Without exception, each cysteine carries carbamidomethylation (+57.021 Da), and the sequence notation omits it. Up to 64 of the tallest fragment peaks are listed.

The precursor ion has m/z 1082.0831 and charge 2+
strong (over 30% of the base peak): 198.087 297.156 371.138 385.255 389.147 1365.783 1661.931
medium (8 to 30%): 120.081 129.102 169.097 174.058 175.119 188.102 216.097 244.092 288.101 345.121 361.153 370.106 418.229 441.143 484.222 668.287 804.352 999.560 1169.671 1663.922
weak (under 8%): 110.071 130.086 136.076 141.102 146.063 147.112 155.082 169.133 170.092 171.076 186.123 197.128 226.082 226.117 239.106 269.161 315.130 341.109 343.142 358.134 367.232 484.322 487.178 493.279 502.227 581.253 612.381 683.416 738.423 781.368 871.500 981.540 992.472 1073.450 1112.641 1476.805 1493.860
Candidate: (+42.01)-MNTLPAQPVGIQSTAGAVPIR
Confidence: 0.99
Next best: none close
Chemical formula: C94H159N27O29S
Calculated mass: 2162.1518 Da
Measured neutral mass: 2162.152 Da
Residues whose order the peaks leave open: P5-Q7, P8-V9, S13-T14, G16-A17, P19-I20
Fragment assignments: {"141.102": "int(PA-28)", "146.063": "a1", "169.097": "int(PA)", "169.133": "int(PV-28)", "174.058": "b1", "175.119": "y1", "188.102": "int(NT-28)", "197.128": "int(PV)", "198.087": "int(NT-18)", "216.097": "int(NT)", "226.117": "int(QP)", "288.101": "b2", "297.156": "int(PAQ)", "361.153": "a3", "367.232": "int(PVGI)", "371.138": "b3-18", "385.255": "y3", "389.147": "b3", "484.222": "b4-18", "484.322": "y4", "493.279": "int(PAQPV)", "502.227": "b4", "612.381": "y6", "683.416": "y7", "738.423": "y15-18^2+", "871.500": "y9", "981.540": "y10-18", "999.560": "y10", "1112.641": "y11", "1169.671": "y12", "1365.783": "y14", "1476.805": "y15-17", "1661.931": "y17"}

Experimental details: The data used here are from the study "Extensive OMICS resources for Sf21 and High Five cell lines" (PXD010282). Organisms in this study: Spodoptera frugiperda and Trichoplusia ni. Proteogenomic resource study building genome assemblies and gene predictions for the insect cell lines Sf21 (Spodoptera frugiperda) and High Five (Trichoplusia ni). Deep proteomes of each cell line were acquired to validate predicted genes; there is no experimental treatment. Experimental condition: strain: Sf21; material: cells; extract: tryptic peptides, high pH reversed-phase prefractionated; method: MaxQuant Andromeda peak list, HCD FTMS. Proteolysis was carried out with trypsin. The peak lists were processed by MaxQuant, which moves fragments of known charge to their 1+ m/z.